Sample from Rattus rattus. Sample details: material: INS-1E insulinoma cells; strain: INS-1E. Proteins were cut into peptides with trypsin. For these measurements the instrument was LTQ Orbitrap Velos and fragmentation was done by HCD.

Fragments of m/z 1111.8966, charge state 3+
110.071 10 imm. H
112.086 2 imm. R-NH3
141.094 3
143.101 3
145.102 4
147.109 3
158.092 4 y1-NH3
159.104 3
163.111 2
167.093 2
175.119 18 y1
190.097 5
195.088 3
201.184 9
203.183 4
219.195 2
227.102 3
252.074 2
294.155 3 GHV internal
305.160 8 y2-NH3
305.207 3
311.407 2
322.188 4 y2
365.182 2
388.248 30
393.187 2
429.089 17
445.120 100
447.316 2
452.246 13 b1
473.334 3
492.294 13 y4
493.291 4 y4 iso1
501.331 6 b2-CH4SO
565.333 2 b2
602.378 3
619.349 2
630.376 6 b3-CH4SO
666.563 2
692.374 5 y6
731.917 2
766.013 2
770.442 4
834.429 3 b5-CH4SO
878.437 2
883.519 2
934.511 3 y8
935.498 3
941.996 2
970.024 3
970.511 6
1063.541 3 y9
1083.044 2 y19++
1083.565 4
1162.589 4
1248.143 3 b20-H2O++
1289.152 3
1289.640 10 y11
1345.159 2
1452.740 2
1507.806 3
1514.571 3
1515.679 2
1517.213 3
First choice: [iTRAQ8plex]-M[Oxidation]LEM[Oxidation]GITGPEGHVLSRPEELEAEAVFR
Probability correct: 90%
Mods: an iTRAQ 8-plex tag on the N-terminus, oxidation on M1 and oxidation on M4; Elemental formula: C137[13C]7H233N38[15N]O47S2; Calculated mass: 3332.6688 Da; Precursor error: -0.2 ppm; Cleavages seen: 10 of 26; Measured neutral mass: 3332.668 Da